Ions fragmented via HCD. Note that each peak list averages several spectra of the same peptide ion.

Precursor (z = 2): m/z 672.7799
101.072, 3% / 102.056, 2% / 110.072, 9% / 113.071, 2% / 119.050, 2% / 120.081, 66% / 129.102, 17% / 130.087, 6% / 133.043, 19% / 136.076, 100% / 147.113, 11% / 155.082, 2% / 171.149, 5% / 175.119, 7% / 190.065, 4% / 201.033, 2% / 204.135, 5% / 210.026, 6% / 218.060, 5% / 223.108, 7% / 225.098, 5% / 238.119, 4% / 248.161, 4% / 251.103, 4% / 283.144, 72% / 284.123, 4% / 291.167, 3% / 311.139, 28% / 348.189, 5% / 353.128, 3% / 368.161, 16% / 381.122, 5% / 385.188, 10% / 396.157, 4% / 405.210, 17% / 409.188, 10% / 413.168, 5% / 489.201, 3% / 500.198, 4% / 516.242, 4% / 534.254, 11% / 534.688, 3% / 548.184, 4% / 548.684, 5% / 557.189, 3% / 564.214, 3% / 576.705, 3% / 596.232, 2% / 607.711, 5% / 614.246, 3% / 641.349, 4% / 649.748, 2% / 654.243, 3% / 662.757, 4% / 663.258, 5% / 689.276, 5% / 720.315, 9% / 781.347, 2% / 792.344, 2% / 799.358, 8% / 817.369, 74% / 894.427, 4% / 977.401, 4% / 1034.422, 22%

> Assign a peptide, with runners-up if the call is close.
FYGC[+57.0215]PGEEGGSGK [0.99]

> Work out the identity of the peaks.
102.056,imm E
120.081,imm F
129.102,y1-H2O
130.087,y1-NH3
133.043,imm C(cam)
136.076,imm Y
147.113,y1
155.082,int. PG
190.065,int. GC[+57.0215]-CO
204.135,y2
218.060,int. GC[+57.0215]
283.144,a2
284.123,int. PGE
291.167,y3
311.139,b2
348.189,y4
368.161,b3
381.122,int. YGC[+57.0215]
405.210,y5
409.188,y9++
413.168,int. PGEE
489.201,y10++
516.242,y6-H2O
534.254,y6
720.315,y8
799.358,y9-H2O
817.369,y9
977.401,y10
1034.422,y11

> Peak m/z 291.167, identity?
m/z 291.167: y3, the last 3 residues (SGK), charge 1+.

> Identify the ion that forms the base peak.
m/z 136.076 = imm Y; the immonium ion of tyrosine.